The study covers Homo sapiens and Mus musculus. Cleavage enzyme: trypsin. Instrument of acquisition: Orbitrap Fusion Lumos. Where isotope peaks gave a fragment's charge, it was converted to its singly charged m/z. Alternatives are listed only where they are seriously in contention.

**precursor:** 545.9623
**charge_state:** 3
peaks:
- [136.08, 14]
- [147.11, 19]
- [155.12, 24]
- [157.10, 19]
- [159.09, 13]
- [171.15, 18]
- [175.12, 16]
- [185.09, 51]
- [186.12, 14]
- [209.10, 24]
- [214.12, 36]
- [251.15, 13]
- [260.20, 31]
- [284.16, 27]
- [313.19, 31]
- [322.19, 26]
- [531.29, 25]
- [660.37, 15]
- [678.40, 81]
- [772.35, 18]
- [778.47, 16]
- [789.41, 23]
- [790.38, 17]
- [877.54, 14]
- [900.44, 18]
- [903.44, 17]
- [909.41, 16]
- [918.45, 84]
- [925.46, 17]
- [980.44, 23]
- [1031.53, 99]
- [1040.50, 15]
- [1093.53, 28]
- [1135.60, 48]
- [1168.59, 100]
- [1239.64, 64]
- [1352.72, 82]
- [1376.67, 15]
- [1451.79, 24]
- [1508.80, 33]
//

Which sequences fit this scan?
(+26)-TGVLAHLEEERDLK (0.85)

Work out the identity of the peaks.
mz,ion
147.11,y(1)
157.10,a(2)
185.09,b(2)
209.10,int. AH
251.15,int. HL
260.20,y(2)
284.16,b(3)
322.19,int. LAH
660.37,y(5)
789.41,y(6)
900.44,y(7)-H2O
918.45,y(7)
1031.53,y(8)
1168.59,y(9)
1239.64,y(10)
1352.72,y(11)
1376.67,b(12)
1451.79,y(12)
1508.80,y(13)

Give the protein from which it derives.
Myosin-11 (MYH11, P35749, Homo sapiens), residues 772 to 785 (shared; other genes: 1).